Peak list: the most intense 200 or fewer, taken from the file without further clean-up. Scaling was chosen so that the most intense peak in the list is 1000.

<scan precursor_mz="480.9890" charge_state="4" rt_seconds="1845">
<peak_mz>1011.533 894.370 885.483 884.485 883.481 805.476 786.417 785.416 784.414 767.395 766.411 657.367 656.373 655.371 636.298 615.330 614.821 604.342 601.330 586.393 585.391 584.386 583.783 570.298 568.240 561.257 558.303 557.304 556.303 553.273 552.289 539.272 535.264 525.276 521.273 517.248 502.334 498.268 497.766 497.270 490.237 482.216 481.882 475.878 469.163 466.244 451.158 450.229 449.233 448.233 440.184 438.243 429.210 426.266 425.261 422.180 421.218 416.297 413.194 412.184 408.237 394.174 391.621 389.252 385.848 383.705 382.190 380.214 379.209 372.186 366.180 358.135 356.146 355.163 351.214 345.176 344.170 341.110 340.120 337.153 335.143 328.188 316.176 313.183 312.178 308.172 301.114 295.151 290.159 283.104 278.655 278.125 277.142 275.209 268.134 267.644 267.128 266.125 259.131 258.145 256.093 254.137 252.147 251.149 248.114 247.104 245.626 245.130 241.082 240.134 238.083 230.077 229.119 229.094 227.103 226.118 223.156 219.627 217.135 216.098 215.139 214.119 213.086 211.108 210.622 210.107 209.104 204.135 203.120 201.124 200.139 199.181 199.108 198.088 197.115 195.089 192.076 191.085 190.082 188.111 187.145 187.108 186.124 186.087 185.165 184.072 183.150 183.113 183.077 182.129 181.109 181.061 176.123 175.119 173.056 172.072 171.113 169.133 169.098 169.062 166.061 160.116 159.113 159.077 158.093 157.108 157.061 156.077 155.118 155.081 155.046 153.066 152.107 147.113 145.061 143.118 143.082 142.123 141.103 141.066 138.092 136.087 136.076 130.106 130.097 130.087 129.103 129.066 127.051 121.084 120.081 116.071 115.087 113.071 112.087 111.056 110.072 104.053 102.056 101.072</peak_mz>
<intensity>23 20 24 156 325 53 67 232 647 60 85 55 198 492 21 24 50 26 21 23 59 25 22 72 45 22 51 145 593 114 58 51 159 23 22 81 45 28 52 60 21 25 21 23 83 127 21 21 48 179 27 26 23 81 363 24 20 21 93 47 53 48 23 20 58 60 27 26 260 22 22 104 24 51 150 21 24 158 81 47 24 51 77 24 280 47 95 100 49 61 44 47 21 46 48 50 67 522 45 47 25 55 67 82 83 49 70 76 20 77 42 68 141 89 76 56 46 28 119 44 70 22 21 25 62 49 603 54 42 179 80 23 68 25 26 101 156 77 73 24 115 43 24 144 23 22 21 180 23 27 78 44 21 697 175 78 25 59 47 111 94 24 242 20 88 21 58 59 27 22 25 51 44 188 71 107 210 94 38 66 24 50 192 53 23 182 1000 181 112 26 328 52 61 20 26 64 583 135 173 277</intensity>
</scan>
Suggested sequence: AHGISSQGN(deam)GQVEVMLHR (0.80); else AHGISSQGNGQ(deam)VEVMLHR (0.05); else AHGISSQ(deam)GNGQVEVMLHR (0.05)
These differ only in where the modification sits.
Protein match: Epididymis-specific alpha-mannosidase (MAN2B2, Q9Y2E5)
Residues: 778-795
What each peak is, taking the likeliest candidate: 175.12 (y1) | 784.41 (y6) | 209.10 (b2) | 556.30 (y4) | 110.07 (immonium H) | 266.13 (b3) | 655.37 (y5) | 425.26 (y3) | 883.48 (y7) | 312.18 (y2) | 101.07 (immonium Q) | 379.21 (b4) | 785.42 (y6 isotope) | 656.37 (y5 isotope) | 183.11 (int(IS-H2O)) | 201.12 (int(IS)) | 448.23 (b5-H2O) | 173.06 (int(GN(deam))) | 102.06 (immonium E) | 535.26 (b6-H2O) | 884.49 (y7 isotope) | 351.21 (a4) | 557.30 (y4 isotope) | 186.09 (int(QG)) | 229.12 (int(VE)) | 104.05 (immonium M) | 466.24 (b5) | 217.14 (int(ML-CO)) | 553.27 (b6) | 143.12 (int(GI-CO)) | 358.14 (int(QGN(deam)G)) | 195.09 (int(HG)) | 295.15 (y2-NH3) | 301.11 (int(QGN(deam))) | 158.09 (y1-NH3) | 248.11 (b3-H2O) | 251.15 (int(LH)) | 426.27 (y3 isotope) | 181.11 (a2) | 240.13 (int(GIS-H2O)) | 245.13 (int(ML)) | 145.06 (int(GN(deam)-CO)) | 230.08 (int(GN(deam)G)) | 267.13 (b3 isotope) | 786.42 (y6 2nd isotope) | 767.40 (y6-NH3) | 383.71 (y6-H2O++) | 497.27 (y8-H2O++) | 408.24 (y3-NH3) | 558.30 (y4 2nd isotope) | 328.19 (y5++) | 539.27 (y4-NH3) | 210.11 (b2 isotope) | 449.23 (b5-H2O isotope) | 258.15 (int(GIS)) | 308.17 (int(HGI)) | 223.16 (int(LH-CO)) | 278.66 (y4++) | 216.10 (int(SQ)) | 382.19 (int(MLH)) | 380.21 (b4 isotope) | 438.24 (a5) | 112.09 (immonium R-NH3) | 171.11 (int(GI)) | 211.11 (int(VE-H2O)) | 198.09 (int(SQ-H2O)) | 885.48 (y7 2nd isotope) | 313.18 (y2 isotope) | 525.28 (a6) | 1011.53 (y8) | 583.78 (y10-NH3++) | 176.12 (y1 isotope) | 277.14 (b6++) | 345.18 (int(GISS)) | 157.11 (y1-H2O)

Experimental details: The material is from Homo sapiens. Sample conditions: material: primary fibroblasts; treatment: interleukin 1-beta; extract: cytoplasmic fraction; method: Q Exactive, data-dependent, label-free. Enzyme: trypsin. Peptides were fragmented with HCD.